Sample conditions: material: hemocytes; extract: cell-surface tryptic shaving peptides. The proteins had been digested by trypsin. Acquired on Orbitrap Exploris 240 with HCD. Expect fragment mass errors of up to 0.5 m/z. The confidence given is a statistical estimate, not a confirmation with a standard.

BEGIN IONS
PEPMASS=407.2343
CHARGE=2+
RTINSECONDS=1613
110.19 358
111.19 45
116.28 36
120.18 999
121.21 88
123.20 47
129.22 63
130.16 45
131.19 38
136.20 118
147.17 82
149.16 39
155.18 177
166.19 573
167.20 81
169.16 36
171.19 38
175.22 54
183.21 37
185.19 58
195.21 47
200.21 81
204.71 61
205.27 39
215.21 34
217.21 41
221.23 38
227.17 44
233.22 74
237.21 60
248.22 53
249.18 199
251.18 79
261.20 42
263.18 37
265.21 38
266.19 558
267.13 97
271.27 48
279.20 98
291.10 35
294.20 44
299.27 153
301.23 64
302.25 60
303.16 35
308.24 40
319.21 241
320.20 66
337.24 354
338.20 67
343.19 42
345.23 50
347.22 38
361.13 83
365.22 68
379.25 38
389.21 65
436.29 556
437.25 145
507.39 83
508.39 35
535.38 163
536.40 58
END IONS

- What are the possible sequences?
  HQAVVLF
Estimated probability: 95%

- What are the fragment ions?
  120.18: immonium F; 166.19: y1; 248.22: b2-H2O; 249.18: b2-NH3; 261.20: y2-H2O; 266.19: b2; 279.20: y2; 319.21: b3-H2O; 337.24: b3; 436.29: b4; 437.25: b4 isotope; 507.39: a5; 535.38: b5; 536.40: b5 isotope

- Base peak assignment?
  What appears at m/z 120.18 is immonium F, namely the immonium ion of phenylalanine.